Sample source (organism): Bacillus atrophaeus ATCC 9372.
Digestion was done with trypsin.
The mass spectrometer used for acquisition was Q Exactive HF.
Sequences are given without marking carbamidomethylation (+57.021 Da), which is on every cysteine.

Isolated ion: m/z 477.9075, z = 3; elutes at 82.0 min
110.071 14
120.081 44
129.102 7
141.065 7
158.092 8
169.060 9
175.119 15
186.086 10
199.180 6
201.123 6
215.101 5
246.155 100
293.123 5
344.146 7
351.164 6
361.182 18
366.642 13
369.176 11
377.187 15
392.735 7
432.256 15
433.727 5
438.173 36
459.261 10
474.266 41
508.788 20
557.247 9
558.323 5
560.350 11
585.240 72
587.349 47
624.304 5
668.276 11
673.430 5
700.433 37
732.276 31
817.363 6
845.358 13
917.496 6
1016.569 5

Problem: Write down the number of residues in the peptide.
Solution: 12 amino acid residues.

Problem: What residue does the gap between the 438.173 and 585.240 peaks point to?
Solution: They sit 147.067 apart, and that matches phenylalanine (F) (residue mass 147.068).

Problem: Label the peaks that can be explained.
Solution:
* 175.119 = y1 +R
* 246.155 = y2 +A
* 361.182 = y3 +D
* 474.266 = y4 +L
* 587.349 = y5 +L
* 700.433 = y6 +I
* 438.173 = b4
* 585.240 = b5 +F
* 293.123 = b5^2
* 732.276 = b6 +M[Oxidation]
* 366.642 = b6^2
* 845.358 = b7 +I
* 158.092 = y1-NH3
* 668.276 = b6-CH4SO
* 557.247 = a5
* 817.363 = a7
* 110.071 = imm. H
* 120.081 = imm. F

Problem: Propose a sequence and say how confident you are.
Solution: HGENFM[Oxidation]ILLDAR
Match confidence: 0.99
Further peaks fit a co-eluting peptide: ANEVVDEIKSLGR/3 at m/z 477.26, with b2 186.086, y4 432.256, y5 560.350, y6 673.430, y8 917.496, y9 1016.569